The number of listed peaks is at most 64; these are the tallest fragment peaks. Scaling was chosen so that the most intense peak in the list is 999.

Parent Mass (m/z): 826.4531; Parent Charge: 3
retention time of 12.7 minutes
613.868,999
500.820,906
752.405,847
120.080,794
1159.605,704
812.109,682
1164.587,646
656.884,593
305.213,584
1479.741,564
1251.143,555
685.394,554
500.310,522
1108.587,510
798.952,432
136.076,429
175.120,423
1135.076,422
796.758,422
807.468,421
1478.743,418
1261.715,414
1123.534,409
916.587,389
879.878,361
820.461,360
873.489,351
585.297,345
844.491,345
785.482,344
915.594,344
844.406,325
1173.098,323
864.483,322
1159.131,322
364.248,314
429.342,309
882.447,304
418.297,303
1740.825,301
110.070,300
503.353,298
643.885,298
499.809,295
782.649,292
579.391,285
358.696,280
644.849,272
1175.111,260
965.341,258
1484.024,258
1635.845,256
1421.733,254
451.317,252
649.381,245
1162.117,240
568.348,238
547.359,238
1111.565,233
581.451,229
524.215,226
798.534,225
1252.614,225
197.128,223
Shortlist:
* (+304.21)-K(+304.21)FDLNSPWEAFPVYR, 0.98
Formula: C106[13C]14H175N23[15N]4O29
Theoretical neutral mass: 2476.3400 Da
Error: -1.0 ppm
Matched intensity: 29%
Backbone bonds with an ion: 7 of 14
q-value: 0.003
Species: Homo sapiens
Precursor neutral mass: 2476.337 Da
Peak assignments: 175.120 = y1; 752.405 = y6; 1164.587 = y9; 1478.743 = y12; 1740.825 = y14; 500.310 = b3²⁺; 613.868 = b5²⁺; 798.952 = b8²⁺; 820.461 = parent-H2O³⁺; 120.080 = F immonium; 136.076 = Y immonium; 305.213 = tag ion; 1479.741 = y12 iso1

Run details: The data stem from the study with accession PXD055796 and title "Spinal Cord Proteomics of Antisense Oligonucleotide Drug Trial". Sample from Homo sapiens. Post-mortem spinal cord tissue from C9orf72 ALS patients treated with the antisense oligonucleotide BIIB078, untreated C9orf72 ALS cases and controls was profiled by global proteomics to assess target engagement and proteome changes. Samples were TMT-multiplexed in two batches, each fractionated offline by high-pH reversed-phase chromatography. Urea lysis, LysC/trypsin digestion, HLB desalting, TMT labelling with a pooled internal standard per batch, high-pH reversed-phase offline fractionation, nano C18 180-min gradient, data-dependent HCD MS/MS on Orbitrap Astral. The protease here was trypsin. Spectra were acquired by HCD fragmentation; the instrument was Orbitrap Astral.